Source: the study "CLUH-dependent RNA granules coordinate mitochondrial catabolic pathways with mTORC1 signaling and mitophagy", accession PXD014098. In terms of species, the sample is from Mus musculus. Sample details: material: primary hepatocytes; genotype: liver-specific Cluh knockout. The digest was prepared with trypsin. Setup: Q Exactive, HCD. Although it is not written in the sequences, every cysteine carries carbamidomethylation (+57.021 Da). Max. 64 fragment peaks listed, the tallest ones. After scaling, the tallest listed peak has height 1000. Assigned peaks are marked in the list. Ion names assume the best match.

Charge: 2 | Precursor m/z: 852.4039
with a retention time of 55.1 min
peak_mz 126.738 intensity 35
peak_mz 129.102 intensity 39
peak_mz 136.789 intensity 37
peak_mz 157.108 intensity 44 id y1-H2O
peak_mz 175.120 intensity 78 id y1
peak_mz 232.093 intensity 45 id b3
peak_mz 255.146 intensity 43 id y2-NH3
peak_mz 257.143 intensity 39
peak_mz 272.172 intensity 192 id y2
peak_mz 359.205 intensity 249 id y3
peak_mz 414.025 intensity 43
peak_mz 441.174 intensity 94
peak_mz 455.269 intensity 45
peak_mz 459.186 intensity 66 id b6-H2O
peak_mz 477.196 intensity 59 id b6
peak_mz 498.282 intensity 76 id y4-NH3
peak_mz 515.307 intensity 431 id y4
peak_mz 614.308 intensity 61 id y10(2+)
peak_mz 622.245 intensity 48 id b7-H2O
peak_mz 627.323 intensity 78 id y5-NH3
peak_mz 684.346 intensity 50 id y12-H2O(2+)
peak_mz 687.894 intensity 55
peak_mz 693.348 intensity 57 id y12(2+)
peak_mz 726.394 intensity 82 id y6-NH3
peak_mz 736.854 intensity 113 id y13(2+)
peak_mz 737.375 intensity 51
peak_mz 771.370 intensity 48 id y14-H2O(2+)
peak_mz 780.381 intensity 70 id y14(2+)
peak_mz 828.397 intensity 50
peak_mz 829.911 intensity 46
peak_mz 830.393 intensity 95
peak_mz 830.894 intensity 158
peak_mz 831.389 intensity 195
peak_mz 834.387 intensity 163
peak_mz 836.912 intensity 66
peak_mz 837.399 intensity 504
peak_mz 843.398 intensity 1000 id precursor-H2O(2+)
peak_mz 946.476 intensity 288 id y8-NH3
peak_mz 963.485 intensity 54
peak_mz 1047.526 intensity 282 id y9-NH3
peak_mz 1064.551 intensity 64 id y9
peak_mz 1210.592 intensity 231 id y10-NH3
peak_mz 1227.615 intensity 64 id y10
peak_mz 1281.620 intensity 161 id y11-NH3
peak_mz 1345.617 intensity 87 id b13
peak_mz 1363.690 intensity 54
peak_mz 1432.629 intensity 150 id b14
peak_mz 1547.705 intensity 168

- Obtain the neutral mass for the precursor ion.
  Mass (neutral) 1702.793 Da, computed as (m/z − 1.00728) × 2.

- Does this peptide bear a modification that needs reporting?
  No modifications to list.

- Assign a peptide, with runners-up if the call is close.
  SGSSSAYTGYVERSPR - confident

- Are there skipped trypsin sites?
  The chain stayed uncut after R13, which makes 1.

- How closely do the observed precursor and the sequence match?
  The theoretical value, m/z 852.4028, yields a relative error of +1.3 ppm.

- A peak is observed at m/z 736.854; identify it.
  The peak at m/z 736.854 is the ion y13(2+), which here means the last 13 residues (SSAYTGYVERSPR), charge 2+.